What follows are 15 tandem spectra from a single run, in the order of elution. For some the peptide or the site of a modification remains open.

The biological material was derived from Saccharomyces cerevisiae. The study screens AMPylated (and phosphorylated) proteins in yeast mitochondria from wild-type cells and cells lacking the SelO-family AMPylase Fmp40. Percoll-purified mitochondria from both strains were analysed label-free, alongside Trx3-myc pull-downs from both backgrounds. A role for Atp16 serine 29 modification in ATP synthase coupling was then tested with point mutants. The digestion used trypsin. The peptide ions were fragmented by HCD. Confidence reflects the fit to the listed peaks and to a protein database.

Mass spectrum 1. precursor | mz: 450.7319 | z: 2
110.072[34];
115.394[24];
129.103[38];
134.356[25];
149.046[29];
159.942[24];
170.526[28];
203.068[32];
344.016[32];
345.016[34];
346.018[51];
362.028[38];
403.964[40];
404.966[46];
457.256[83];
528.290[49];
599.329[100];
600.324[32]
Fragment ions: 457.256 y_4+, 528.290 y_5+, 599.329 y_6+, 203.068 b_2+
Candidate: SDVAAPQGR 99%

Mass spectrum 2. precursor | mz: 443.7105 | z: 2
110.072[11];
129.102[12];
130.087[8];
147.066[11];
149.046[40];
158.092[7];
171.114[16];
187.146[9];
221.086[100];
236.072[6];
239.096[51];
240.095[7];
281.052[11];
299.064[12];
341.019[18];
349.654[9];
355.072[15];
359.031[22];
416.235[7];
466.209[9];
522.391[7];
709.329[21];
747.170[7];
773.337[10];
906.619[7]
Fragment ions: 466.209 y_4+, 773.337 y_7+, 171.114 b_2+, 158.092 y_1-NH3+, 349.654 y_6-H2O++, 709.329 y_7-CH4SO+
Candidate: IGSYSGM(ox)R 90%

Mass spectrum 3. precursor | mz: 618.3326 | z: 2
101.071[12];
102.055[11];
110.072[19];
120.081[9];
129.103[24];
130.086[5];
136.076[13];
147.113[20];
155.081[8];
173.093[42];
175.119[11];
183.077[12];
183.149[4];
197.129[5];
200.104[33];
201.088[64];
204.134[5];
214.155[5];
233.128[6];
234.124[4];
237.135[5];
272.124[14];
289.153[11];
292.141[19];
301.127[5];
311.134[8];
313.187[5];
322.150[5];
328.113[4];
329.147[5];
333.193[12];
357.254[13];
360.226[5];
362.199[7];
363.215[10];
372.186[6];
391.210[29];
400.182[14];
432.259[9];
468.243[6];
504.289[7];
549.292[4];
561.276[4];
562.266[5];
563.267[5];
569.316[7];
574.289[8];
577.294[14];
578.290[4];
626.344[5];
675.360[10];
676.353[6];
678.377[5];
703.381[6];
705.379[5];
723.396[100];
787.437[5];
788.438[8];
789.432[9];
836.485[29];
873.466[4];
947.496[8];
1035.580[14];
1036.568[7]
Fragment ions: 147.113 y_1+, 333.193 y_2+, 432.259 y_3+, 569.316 y_4+, 626.344 y_5+, 723.396 y_6+, 362.199 y_6++, 836.485 y_7+, 1035.580 y_9+, 201.088 b_2+, 272.124 b_3+, 400.182 b_4+, 129.103 y_1-H2O+, 130.086 y_1-NH3+, 947.496 y_8-NH3+, 574.289 y_10-NH3++, 183.077 b_2-H2O+, 173.093 a_2+, 372.186 a_4+, 155.081 PG internal, 200.104 AQ internal, 237.135 HV internal, 292.141 PGH internal, 311.134 EAQ-H2O internal, 313.187 AQL internal, 329.147 EAQ internal, 391.210 PGHV internal, 101.071 immonium Q, 102.055 immonium E, 110.072 immonium H
Candidate: AEAQLPGHVWK 99%

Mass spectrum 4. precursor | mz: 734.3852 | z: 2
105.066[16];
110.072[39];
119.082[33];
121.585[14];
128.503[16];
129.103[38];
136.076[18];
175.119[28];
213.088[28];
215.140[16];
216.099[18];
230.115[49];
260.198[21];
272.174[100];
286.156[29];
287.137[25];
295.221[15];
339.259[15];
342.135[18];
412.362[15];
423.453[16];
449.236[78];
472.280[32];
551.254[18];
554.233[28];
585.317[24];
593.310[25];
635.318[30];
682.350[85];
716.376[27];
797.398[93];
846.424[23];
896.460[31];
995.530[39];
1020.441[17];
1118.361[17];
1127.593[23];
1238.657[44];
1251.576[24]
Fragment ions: 585.317 y_5+, 797.398 y_7+, 896.460 y_8+, 995.530 y_9+, 1238.657 y_12+, 230.115 b_2+, 287.137 b_3+, 129.103 y_1-H2O+, 213.088 b_2-NH3+, 110.072 immonium H
Candidate: TQGSVVVPDGFHPK 90%

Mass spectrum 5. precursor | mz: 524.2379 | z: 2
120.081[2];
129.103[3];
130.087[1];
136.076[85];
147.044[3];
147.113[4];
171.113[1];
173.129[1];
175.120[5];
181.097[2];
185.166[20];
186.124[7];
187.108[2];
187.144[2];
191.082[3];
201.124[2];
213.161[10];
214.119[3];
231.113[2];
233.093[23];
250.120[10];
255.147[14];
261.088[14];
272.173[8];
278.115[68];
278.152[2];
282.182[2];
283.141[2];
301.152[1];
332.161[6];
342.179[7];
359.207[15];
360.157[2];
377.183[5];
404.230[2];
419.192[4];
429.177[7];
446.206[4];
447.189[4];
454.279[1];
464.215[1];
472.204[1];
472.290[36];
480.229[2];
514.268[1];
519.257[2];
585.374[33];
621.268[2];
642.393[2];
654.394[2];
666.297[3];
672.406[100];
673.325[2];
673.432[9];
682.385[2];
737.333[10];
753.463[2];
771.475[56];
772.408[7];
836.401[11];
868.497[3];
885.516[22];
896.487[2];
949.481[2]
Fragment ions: 147.113 y_1+, 278.152 y_2+, 480.229 y_4+, 129.103 y_1-H2O+, 130.087 y_1-NH3+, 621.268 b_5-H2O+, 120.081 immonium F, 136.076 immonium Y
Candidate: QFYEAMMK 90%
Likely also present: YNVSIISPR, 2+, precursor 524.80. Ions: 175.120 y_1+, 272.173 y_2+, 278.115 b_2+, 359.207 y_3+, 377.183 b_3+, 464.215 b_4+, 472.290 y_4+, 585.374 y_5+, 672.406 y_6+, 771.475 y_7+, 885.516 y_8+

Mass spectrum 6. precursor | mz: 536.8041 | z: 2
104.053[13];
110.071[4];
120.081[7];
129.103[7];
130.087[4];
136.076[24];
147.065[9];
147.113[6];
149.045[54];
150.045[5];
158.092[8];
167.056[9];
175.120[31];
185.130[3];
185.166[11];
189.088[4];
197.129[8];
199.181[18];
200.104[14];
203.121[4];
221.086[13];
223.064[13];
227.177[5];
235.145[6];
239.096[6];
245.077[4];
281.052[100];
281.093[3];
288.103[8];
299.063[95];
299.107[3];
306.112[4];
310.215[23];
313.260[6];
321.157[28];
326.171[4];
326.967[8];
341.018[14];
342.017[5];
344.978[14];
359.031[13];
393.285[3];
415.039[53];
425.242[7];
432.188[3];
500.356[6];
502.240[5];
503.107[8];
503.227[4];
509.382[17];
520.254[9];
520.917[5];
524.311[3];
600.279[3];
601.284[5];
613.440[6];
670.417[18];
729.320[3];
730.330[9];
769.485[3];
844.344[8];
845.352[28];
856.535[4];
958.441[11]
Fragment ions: 175.120 y_1+, 500.356 y_4+, 613.440 y_5+, 856.535 y_7+, 158.092 y_1-NH3+, 189.088 a_2+
Candidate: DTNEILIVR 90%

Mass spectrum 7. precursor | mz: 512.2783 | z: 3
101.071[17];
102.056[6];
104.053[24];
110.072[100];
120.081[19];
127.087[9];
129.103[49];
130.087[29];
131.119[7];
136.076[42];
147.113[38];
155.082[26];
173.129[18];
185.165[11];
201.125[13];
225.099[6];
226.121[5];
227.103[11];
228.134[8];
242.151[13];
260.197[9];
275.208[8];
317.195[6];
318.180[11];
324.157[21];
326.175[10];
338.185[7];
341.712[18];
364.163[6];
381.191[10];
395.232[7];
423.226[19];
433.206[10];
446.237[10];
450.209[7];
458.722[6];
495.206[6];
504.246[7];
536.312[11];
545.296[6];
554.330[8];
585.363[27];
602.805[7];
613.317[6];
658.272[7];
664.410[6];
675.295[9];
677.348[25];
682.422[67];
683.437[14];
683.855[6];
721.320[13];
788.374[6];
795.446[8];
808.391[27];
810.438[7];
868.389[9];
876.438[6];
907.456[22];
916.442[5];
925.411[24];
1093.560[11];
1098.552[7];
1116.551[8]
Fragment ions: 147.113 y_1+, 275.208 y_2+, 677.348 y_6+, 808.391 y_7+, 907.456 y_8+, 1093.560 y_10+, 201.125 b_2+, 129.103 y_1-H2O+, 130.087 y_1-NH3+, 602.805 y_11-NH3++, 173.129 a_2+, 101.071 immonium Q, 102.056 immonium E, 104.053 immonium M
Candidate: LSLQSVVMGSEEKK 99%
Likely also present: KDHMYLQLSHLPPEVLK, 4+, precursor 512.78. Ions: 260.197 y_2+, 381.191 b_3+, 585.363 y_5+, 675.295 b_5+, 788.374 b_6+, 916.442 b_7+, 1116.551 b_9+

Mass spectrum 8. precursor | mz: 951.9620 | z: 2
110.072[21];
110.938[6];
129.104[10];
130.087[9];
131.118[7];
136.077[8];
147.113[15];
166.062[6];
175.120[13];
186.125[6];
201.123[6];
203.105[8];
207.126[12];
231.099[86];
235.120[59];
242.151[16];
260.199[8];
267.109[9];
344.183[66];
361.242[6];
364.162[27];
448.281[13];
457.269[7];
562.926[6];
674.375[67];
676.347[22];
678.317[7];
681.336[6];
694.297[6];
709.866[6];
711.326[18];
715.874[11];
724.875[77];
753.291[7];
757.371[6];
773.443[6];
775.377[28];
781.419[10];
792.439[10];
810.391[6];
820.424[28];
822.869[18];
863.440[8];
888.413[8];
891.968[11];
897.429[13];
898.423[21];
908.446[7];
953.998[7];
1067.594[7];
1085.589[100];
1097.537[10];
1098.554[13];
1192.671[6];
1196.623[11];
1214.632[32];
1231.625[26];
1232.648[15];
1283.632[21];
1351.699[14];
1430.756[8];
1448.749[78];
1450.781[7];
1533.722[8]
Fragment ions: 175.120 y_1+, 711.326 y_7+, 810.391 y_8+, 897.429 y_9+, 1097.537 y_11+, 242.151 b_2+, 678.317 b_6+, 694.297 y_7-NH3+, 822.869 y_16-NH3++, 136.077 immonium Y
Candidate: LQESYGQTVSVGGMGFSR 90%

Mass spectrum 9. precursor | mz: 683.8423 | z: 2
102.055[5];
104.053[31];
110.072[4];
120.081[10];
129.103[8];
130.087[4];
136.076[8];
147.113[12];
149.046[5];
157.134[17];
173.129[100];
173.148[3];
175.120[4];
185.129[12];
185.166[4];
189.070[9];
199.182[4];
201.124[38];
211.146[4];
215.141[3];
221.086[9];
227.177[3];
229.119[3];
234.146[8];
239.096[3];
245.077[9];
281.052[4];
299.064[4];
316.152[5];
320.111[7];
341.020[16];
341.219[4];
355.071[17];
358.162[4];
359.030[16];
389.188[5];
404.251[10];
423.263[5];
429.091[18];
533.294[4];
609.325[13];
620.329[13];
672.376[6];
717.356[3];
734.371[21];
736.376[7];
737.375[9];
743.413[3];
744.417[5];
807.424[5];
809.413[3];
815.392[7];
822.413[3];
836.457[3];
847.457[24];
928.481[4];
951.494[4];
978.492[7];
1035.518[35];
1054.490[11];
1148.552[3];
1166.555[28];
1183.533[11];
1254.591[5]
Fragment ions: 147.113 y_1+, 234.146 y_2+, 404.251 y_4+, 533.294 y_5+, 620.329 y_6+, 734.371 y_7+, 847.457 y_8+, 978.492 y_9+, 1035.518 y_10+, 1166.555 y_11+, 201.124 b_2+, 389.188 b_4+, 129.103 y_1-H2O+, 130.087 y_1-NH3+, 1148.552 y_11-H2O+, 173.129 a_2+, 189.070 MG internal, 320.111 MGM internal, 102.055 immonium E, 104.053 immonium M
Candidate: SIMGMLNSEGLSK 99%

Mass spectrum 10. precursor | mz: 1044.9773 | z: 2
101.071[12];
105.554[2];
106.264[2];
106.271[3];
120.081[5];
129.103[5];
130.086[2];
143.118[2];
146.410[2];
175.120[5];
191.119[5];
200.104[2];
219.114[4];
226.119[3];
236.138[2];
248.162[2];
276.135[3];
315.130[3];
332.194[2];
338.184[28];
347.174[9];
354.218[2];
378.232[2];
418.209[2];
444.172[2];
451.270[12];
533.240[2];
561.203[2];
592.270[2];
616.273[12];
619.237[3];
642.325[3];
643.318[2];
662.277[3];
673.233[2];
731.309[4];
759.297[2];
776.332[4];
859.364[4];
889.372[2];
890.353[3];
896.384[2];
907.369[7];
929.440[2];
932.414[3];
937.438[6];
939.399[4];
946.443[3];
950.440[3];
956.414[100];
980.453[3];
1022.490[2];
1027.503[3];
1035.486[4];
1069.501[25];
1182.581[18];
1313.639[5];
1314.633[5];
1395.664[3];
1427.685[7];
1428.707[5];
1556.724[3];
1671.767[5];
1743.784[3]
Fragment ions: 175.120 y_1+, 338.184 y_2+, 616.273 y_4+, 731.309 y_5+, 859.364 y_6+, 956.414 y_7+, 1069.501 y_8+, 1182.581 y_9+, 1313.639 y_10+, 1427.685 y_11+, 1556.724 y_12+, 1671.767 y_13+, 219.114 b_2+, 347.174 b_3+, 418.209 b_4+, 533.240 b_5+, 662.277 b_6+, 776.332 b_7+, 907.369 b_8+, 939.399 y_7-NH3+, 759.297 b_7-NH3+, 889.372 b_8-H2O+, 890.353 b_8-NH3+, 191.119 a_2+, 200.104 QA internal, 226.119 PQ internal, 276.135 FQ internal, 315.130 QAD internal, 619.237 PQDYD internal, 101.071 immonium Q, 120.081 immonium F, 1314.633 y_10+ iso1
Candidate: AFQADENMLLPQDYDYR 99%

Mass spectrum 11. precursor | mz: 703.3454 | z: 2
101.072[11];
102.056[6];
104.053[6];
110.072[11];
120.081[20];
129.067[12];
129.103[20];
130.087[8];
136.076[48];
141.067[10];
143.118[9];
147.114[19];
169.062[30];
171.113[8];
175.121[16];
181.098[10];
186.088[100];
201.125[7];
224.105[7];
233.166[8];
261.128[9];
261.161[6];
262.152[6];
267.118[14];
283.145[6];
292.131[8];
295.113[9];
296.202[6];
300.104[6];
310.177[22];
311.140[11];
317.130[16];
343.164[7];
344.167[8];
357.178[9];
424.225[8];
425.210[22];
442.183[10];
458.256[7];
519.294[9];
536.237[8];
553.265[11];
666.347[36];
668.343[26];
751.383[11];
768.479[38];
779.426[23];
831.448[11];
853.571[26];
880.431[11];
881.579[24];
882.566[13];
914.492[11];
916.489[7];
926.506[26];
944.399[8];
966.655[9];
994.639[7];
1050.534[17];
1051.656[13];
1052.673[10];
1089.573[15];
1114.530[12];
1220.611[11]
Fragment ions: 147.114 y_1+, 310.177 y_2+, 425.210 y_3+, 553.265 y_4+, 666.347 y_5+, 779.426 y_6+, 926.506 y_7+, 1089.573 y_8+, 1220.611 y_9+, 186.088 b_2+, 317.130 b_3+, 129.103 y_1-H2O+, 130.087 y_1-NH3+, 536.237 y_4-NH3+, 169.062 b_2-NH3+, 300.104 b_3-NH3+, 233.166 FI-CO internal, 261.161 FI internal, 267.118 MY-CO internal, 283.145 YF-CO internal, 295.113 MY internal, 311.140 YF internal, 357.178 LQD internal, 424.225 YFI internal, 442.183 MYF internal, 101.072 immonium Q, 104.053 immonium M, 120.081 immonium F, 136.076 immonium Y
Candidate: GQMYFILQDYK 99%

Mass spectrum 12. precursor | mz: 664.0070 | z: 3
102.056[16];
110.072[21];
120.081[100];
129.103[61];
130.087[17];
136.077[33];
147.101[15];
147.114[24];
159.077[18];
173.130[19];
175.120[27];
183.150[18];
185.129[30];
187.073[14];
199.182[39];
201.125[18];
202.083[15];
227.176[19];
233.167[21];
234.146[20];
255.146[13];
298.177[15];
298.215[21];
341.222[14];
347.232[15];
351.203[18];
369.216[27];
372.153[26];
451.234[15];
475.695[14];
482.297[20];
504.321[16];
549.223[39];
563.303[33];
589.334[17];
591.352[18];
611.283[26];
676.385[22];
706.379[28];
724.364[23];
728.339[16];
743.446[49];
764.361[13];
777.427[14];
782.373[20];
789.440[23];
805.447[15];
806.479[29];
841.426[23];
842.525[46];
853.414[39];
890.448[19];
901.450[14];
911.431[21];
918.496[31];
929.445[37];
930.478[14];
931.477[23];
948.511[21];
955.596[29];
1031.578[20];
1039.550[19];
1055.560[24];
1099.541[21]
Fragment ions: 147.114 y_1+, 234.146 y_2+, 347.232 y_3+, 563.303 y_5+, 676.385 y_6+, 777.427 y_7+, 948.511 y_9+, 201.125 b_2+, 782.373 b_7+, 929.445 b_8+, 1099.541 b_10+, 129.103 y_1-H2O+, 130.087 y_1-NH3+, 930.478 y_9-H2O+, 931.477 y_9-NH3+, 764.361 b_7-H2O+, 911.431 b_8-H2O+, 173.130 a_2+, 901.450 a_8+, 102.056 immonium E, 110.072 immonium H, 120.081 immonium F
Candidate: ISLDHESFLGNTLSEISK 90%
Likely also present: LALLESLGATVNK, 2+, precursor 664.90. Ions: 185.129 b_2+, 298.215 b_3+, 589.334 y_6+, 918.496 y_9+, 1031.578 y_10+

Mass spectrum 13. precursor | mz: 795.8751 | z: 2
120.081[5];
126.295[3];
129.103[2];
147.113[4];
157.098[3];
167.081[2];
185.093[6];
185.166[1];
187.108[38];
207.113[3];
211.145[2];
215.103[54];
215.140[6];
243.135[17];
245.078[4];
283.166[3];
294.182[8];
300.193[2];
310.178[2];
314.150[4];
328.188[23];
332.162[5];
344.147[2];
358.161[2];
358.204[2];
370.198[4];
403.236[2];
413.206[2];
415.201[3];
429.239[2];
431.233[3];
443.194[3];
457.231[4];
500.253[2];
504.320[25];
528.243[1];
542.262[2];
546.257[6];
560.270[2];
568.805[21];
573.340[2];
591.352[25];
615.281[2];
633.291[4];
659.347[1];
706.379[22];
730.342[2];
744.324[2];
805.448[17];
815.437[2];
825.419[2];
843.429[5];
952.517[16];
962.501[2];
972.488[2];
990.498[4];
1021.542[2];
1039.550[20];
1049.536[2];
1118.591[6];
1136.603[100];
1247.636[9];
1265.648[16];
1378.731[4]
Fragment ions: 147.113 y_1+, 245.078 b_2+, 129.103 y_1-H2O+, 120.081 immonium F
Candidate: DEAFGSVIFFTDDK 60%

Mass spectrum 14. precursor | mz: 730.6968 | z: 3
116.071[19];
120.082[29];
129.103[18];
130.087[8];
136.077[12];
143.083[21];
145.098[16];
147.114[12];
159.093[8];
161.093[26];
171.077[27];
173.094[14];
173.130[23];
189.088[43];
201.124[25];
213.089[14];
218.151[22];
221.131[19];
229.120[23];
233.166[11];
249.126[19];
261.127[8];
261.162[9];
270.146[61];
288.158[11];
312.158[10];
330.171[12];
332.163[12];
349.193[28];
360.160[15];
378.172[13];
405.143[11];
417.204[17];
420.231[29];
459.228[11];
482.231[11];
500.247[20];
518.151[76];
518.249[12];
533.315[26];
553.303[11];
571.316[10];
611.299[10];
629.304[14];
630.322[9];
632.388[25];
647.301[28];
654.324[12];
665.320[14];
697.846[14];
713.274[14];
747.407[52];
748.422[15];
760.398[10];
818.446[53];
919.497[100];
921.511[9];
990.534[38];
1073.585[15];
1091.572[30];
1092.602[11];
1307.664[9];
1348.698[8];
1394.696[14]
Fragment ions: 147.114 y_1+, 218.151 y_2+, 349.193 y_3+, 420.231 y_4+, 533.315 y_5+, 632.388 y_6+, 747.407 y_7+, 818.446 y_8+, 919.497 y_9+, 990.534 y_10+, 1091.572 y_11+, 189.088 b_2+, 288.158 b_3+, 417.204 b_4+, 518.249 b_5+, 665.320 b_6+, 129.103 y_1-H2O+, 130.087 y_1-NH3+, 201.124 y_2-NH3+, 332.163 y_3-NH3+, 1073.585 y_11-H2O+, 611.299 y_12-NH3++, 654.324 y_13-H2O++, 1394.696 y_14-H2O+, 697.846 y_14-H2O++, 171.077 b_2-H2O+, 270.146 b_3-H2O+, 500.247 b_5-H2O+, 647.301 b_6-H2O+, 760.398 b_7-H2O+, 161.093 a_2+, 145.098 TA-CO internal, 173.094 TA internal, 221.131 TF-CO internal, 229.120 VE internal, 233.166 FI-CO internal, 249.126 TF internal, 261.162 FI internal, 312.158 TVE-H2O internal, 330.171 TVE internal, 360.160 ETF-H2O internal, 378.172 ETF internal, 120.082 immonium F
Candidate: STVETFISSM(ox)TATADVLAMAK 99%

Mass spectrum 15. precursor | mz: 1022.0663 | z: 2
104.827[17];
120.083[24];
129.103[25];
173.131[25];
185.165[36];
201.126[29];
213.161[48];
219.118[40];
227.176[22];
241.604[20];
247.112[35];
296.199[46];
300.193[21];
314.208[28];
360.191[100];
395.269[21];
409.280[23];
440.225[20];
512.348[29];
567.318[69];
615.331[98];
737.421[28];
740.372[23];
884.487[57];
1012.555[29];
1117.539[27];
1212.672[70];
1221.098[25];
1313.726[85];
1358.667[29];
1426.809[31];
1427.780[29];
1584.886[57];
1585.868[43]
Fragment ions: 567.318 y_5+, 737.421 y_7+, 884.487 y_8+, 1012.555 y_9+, 1212.672 y_11+, 1313.726 y_12+, 1426.809 y_13+, 1584.886 y_15+, 213.161 b_2+, 360.191 b_3+, 129.103 y_1-H2O+, 296.199 b_3-CH4SO+, 395.269 b_4-CH4SO+, 185.165 a_2+, 173.131 SL-CO internal, 201.126 SL internal, 219.118 VM(ox)-CO internal, 247.112 VM(ox) internal, 120.083 immonium F
Candidate: LVM(ox)VGTLTSLQFGIYGSLK 99%